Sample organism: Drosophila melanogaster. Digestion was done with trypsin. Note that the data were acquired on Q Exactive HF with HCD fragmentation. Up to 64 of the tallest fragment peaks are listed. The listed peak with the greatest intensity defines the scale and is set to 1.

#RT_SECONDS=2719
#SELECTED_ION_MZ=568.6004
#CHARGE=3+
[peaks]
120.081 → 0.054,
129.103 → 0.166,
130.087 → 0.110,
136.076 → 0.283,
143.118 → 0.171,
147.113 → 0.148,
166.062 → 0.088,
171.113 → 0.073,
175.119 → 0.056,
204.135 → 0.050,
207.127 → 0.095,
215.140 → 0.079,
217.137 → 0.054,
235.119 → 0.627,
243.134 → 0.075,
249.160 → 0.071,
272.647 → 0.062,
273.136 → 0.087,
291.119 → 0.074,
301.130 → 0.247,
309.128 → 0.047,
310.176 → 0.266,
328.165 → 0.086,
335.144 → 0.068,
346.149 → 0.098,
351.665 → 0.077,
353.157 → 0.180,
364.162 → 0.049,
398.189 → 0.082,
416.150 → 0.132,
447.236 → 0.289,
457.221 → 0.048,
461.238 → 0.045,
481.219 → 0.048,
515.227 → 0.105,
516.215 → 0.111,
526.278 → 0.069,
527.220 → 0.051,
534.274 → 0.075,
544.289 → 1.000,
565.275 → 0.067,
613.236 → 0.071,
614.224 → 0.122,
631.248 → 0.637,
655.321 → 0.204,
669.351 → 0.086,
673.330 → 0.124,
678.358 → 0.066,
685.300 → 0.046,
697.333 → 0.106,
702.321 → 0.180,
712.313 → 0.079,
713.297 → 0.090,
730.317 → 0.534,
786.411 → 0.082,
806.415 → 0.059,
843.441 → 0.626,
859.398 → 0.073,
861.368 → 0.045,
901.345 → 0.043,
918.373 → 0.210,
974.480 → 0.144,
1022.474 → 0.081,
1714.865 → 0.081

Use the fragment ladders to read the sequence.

The precursor sits at m/z 568.6004 with charge 3+, so the neutral mass is 1702.779 Da.

y ladder, starting at 19.018 for water plus a proton, read from the C-terminus:
y1 147.113: +128.095 = K
y2 310.176: +163.063 = Y
y3 447.236: +137.060 = H
y4 544.289: +97.053 = P
y5 673.330: +129.041 = E
y6 786.411: +113.081 = L/I
y7 843.441: +57.030 = G
y8 974.480: +131.039 = M
Last y ion to MH+: 729.31 = a gap that this step does not resolve

b-ion series, N-terminus onward, starting at 1.007 (a proton):
b 353.157: +352.150 = a gap that this step does not resolve
b 516.215: +163.058 = Y
b 631.248: +115.033 = D
b 730.317: +99.069 = V
b 861.368: +131.051 = M
b 918.373: +57.005 = G

The steps fix <352.150>YDVMGLEPHYK, where a mass stands for residues that they leave open. Each L may be isoleucine.

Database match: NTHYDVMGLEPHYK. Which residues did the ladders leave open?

352.150 Da is NTH, whose residues add up to 352.150.
Calculated mass 1702.777 Da; observed 1702.779 Da.

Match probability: 0.99
Ion assignments: {"y1": 147.113, "y2": 310.176, "y3": 447.236, "y4": 544.289, "y4++": 272.647, "y5": 673.330, "y6": 786.411, "y7": 843.441, "y8": 974.480, "b3": 353.157, "b4": 516.215, "b5": 631.248, "b6": 730.317, "b7": 861.368, "b8": 918.373, "y1-H2O": 129.103, "y1-NH3": 130.087, "y4-H2O": 526.278, "y5-H2O": 655.321, "y5-H2O++": 328.165, "b3-H2O": 335.144, "b5-H2O": 613.236, "b5-NH3": 614.224, "b6-H2O": 712.313, "b6-NH3": 713.297, "b8-NH3": 901.345, "a6": 702.321, "int. GL-CO": 143.118, "int. GL": 171.113, "int. LE-CO": 215.140, "int. PH": 235.119, "int. LE": 243.134, "int. HY-CO": 273.136, "int. HY": 301.130, "int. EPH-H2O": 346.149, "int. EPH": 364.162, "int. HYDV": 515.227, "imm Y": 136.076}